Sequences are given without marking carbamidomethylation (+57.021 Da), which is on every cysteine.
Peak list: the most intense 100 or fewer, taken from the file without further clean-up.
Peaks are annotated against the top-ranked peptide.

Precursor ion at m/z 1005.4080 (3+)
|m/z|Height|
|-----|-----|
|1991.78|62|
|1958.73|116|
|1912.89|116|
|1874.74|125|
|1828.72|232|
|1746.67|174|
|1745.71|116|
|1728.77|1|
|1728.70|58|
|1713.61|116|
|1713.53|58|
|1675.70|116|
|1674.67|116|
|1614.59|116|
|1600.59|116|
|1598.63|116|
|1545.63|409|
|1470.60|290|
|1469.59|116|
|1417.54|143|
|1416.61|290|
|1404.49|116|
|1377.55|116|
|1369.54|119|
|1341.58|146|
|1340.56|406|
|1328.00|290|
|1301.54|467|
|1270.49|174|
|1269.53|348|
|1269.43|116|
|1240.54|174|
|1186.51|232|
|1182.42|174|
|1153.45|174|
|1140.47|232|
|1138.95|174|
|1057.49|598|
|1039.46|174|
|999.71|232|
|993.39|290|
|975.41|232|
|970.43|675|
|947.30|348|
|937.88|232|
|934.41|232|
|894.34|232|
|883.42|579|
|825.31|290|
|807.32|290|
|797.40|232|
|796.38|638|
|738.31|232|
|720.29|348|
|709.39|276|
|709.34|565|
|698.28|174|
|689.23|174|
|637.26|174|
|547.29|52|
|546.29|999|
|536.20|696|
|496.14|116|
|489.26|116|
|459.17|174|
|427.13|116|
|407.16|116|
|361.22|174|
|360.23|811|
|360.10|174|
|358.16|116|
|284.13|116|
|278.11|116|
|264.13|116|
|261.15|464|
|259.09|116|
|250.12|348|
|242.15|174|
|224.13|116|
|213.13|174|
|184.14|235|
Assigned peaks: 546.29 y5; 360.23 y3; 536.20 b4; 970.43 y9; 796.38 y7; 1057.49 y10; 883.42 y8; 709.34 y6; 1301.54 y12; 261.15 y2; 1545.63 y14; 1340.56 b12; 250.12 a2; 720.29 b6-H2O; 1269.53 b11; 825.31 b7; 993.39 y18-H2O^2; 807.32 b7-H2O; 738.31 b6; 894.34 b8-H2O; 937.88 y17^2; 999.71 prec-NH3^3; 1140.47 b10; 1186.51 y11; 1828.72 b16; 360.10 int EDD; 459.17 int EEAE; 1039.46 y10-H2O; 1138.95 y21^2; 1874.74 y17; 259.09 int EE; 278.11 b2; 358.16 int VEE; 407.16 b3; 489.26 y4; 1469.59 b13; 1598.63 b14; 1674.67 y15; 1745.71 y16; 1728.70 y16-NH3; 547.29 y5 13C
Proposed sequence: NYEETTSSVEEAEEDDESSSSYGEVNK (confidence 0.99)
Monoisotopic mass: 3013.1956 Da; Precursor mass error: +2.2 ppm; Bonds covered: 21 of 26; Measured neutral mass: 3013.202 Da

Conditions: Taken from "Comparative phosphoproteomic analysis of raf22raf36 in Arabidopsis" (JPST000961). The sample under study is from Arabidopsis thaliana. Digestion enzyme: trypsin. The data come from TripleTOF 5600.